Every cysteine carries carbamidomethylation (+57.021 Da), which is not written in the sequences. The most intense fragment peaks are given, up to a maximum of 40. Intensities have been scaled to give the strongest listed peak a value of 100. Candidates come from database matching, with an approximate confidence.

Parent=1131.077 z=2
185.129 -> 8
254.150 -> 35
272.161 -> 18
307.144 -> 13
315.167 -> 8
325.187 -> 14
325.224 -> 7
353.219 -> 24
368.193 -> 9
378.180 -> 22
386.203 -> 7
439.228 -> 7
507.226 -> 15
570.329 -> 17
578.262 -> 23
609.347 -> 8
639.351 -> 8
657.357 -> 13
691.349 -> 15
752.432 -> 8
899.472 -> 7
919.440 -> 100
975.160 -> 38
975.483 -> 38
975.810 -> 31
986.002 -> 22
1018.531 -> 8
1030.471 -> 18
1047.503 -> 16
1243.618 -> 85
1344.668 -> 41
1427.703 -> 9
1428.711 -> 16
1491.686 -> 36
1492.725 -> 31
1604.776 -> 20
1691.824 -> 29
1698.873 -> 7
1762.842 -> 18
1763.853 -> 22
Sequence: ALSVQASLM[+15.9949]TPVQPMLAEACK, near certain, 99%
Modifications: oxidation on M9
Formula: C96H165N25O31S3
Matched intensity: 76%
Protein: DNA ligase 3 (LIG3, P49916)
Protein positions: 470-490
Taxon: Homo sapiens
Precursor neutral mass: 2260.139 Da
Order taken from the database: A1-L2, V4-Q5, P11-V12, P14-M15, C20-K21
Ion assignments: 185.13 is b2, 254.15 is b3-H2O, 272.16 is b3, 307.14 is y2, 315.17 is int(SVQ), 325.19 is int(PVQ), 353.22 is b4-H2O, 378.18 is y3, 386.20 is int(SVQA), 507.23 is y4, 570.33 is b6, 578.26 is y5, 639.35 is b7-H2O, 657.36 is b7, 691.35 is y6, 752.43 is b8-H2O, 899.47 is b9-H2O, 919.44 is y8, 1018.53 is b10, 1030.47 is y9-NH3, 1047.50 is y9, 1243.62 is y11, 1344.67 is y12, 1427.70 is y13-CH4SO, 1491.69 is y13, 1604.78 is y14, 1691.82 is y15, 1762.84 is y16, 1763.85 is y16 M+1

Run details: Origin (species): Homo sapiens. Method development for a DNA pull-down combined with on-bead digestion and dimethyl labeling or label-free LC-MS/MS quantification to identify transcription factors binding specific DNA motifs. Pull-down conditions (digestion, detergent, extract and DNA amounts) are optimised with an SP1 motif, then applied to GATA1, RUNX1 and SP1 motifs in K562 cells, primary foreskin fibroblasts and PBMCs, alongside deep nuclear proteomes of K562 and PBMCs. Recorded for this sample: treatment: SP1 motif DNA; method: label-free; reduction/alkylation: DTT and iodoacetamide. Proteolytic enzyme: trypsin. Fragmented by HCD.